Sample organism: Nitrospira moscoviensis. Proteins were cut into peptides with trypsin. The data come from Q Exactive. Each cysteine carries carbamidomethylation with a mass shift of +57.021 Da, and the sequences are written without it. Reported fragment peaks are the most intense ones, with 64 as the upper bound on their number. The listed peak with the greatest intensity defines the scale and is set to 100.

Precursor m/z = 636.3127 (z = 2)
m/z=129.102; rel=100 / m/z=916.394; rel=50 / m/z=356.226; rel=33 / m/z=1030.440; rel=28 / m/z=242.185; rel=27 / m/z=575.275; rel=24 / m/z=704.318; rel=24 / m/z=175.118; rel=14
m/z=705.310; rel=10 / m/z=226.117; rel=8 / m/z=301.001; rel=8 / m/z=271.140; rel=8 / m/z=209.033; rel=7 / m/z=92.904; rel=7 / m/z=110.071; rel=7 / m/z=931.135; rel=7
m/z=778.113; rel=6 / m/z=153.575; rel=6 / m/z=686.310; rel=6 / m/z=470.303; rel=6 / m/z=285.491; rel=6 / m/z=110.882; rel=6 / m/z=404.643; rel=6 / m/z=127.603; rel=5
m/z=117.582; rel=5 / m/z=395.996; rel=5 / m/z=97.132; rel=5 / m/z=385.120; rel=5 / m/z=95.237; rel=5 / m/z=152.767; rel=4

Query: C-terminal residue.
That is arginine (R).

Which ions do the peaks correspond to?
175.118 [y1 +R], 575.275 [y5], 704.318 [y6 +E], 916.394 [y8 +PD], 1030.440 [y9 +N], 242.185 [b2 +LK], 356.226 [b3 +N], 686.310 [y6-H2O]

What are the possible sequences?
LKNPDEPSSER [secure]